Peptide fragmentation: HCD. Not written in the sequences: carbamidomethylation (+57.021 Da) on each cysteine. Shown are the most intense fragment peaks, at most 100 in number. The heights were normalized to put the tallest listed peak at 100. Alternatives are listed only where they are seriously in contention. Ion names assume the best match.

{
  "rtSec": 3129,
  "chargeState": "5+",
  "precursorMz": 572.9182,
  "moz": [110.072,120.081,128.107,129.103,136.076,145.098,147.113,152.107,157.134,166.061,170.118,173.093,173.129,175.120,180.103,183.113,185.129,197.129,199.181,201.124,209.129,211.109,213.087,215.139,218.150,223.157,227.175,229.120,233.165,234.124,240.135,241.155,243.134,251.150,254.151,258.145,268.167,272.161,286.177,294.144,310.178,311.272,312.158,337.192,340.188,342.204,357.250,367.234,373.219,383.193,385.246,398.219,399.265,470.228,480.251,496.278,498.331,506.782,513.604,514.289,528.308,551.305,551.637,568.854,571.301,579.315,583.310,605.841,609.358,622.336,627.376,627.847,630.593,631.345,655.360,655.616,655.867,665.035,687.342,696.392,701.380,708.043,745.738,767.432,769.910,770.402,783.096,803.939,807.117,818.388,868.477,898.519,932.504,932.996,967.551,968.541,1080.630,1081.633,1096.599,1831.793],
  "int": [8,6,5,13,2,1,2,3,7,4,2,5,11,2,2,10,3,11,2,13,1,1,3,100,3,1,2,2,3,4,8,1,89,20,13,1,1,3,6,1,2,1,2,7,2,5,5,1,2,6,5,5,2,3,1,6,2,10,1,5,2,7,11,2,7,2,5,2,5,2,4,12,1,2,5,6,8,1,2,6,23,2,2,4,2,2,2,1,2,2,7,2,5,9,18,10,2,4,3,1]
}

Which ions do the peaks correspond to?
110.07 H immonium; 120.08 F immonium; 145.10 internal-TA-CO; 157.13 internal-AL-CO; 173.09 internal-TA; 173.13 internal-VT-CO; 175.12 y1; 183.11 internal-VT-H2O; 185.13 internal-AL; 199.18 internal-LI-CO; 201.12 internal-VT; 211.11 internal-EV-H2O; 213.09 internal-PD; 215.14 a2; 223.16 internal-IH-CO; 227.18 internal-LI; 229.12 internal-EV; 240.14 internal-EK-H2O; 243.13 b2; 251.15 internal-IH; 254.15 internal-VTA-H2O; 258.15 internal-EK; 268.17 internal-TAL-H2O; 272.16 internal-VTA; 286.18 internal-TAL; 337.19 y6^2; 340.19 internal-LEP; 342.20 b3; 373.22 y3; 385.25 internal-VTAL; 398.22 internal-IHF; 470.23 internal-EKPD; 496.28 b5-H2O; 506.78 y9^2; 513.60 y13^3; 514.29 b5; 551.31 y14^3; 551.64 y14^3+i; 571.30 y10^2; 609.36 b6-H2O; 627.38 b6; 627.85 y11^2; 655.36 y6-H2O; 701.38 y12^2; 769.91 y13^2; 783.10 y20^3; 803.94 b14^2; 932.50 y16^2

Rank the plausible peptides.
* LEVTALIEKPDIHFLEPLESGRPTR [99%]

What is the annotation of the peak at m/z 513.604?
m/z 513.604: y13^3, the last 13 residues (HFLEPLESGRPTR), charge 3+.

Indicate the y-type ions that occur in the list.
y1, y3, y6, y9, y10, y11, y12, y13, y14, y16 and y20.